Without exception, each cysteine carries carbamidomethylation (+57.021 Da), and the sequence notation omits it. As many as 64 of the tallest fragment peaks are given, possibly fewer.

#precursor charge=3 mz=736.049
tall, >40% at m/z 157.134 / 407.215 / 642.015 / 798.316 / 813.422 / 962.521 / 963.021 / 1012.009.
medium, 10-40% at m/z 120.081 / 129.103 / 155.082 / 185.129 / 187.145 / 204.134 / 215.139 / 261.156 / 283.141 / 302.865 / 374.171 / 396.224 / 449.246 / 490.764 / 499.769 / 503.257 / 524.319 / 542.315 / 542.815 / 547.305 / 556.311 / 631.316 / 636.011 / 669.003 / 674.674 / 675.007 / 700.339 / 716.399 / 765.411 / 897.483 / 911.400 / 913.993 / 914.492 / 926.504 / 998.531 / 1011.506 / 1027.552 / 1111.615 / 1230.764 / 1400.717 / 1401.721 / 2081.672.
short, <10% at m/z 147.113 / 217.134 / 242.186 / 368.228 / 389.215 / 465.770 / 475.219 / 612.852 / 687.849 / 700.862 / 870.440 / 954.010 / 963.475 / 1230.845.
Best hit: ALPGQLKPFETLLS(ph)QNQGGK
P(correct): 99%
Alternative assignments: none
PTMs: phosphorylation on S14
Elemental formula: C95H157N26O32P
Share of listed intensity explained: 71%
Cleavages seen: 10 of 19
Measured neutral mass: 2205.125 Da
Order taken from the database: A1-L2, P3-Q5, L6-L12
Annotation:
157.134: a2
963.021: y18-H3PO4^2 13C
813.422: y8-H3PO4
962.521: y18-H3PO4^2
1012.009: y18^2 13C
407.215: y8-H3PO4^2
798.316: y7
524.319: internal PGQLK
283.141: internal PGQ
700.339: y7-H3PO4
185.129: b2
396.224: internal LPGQ
675.007: y18^3 13C
1011.506: y18^2
261.156: y3
503.257: y5
926.504: y9-H3PO4
674.674: y18^3
911.400: y8
129.103: y1-H2O
631.316: y6
914.492: y17-H3PO4^2 13C
1401.721: y13-H3PO4 13C
1400.717: y13-H3PO4
120.081: immonium F
155.082: internal PG
449.246: b5-H2O
913.993: y17-H3PO4^2
215.139: internal TL
187.145: internal TL-CO
374.171: internal PFE
1027.552: y10-H3PO4
204.134: y2
475.219: internal PFET
389.215: y4
242.186: internal LK
147.113: y1
700.862: y13-H3PO4^2
870.440: y15^2

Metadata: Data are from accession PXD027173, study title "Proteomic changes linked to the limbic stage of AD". The material is from Homo sapiens. The proteins were cleaved with trypsin. MS instrument: Q Exactive HF | fragmentation: HCD.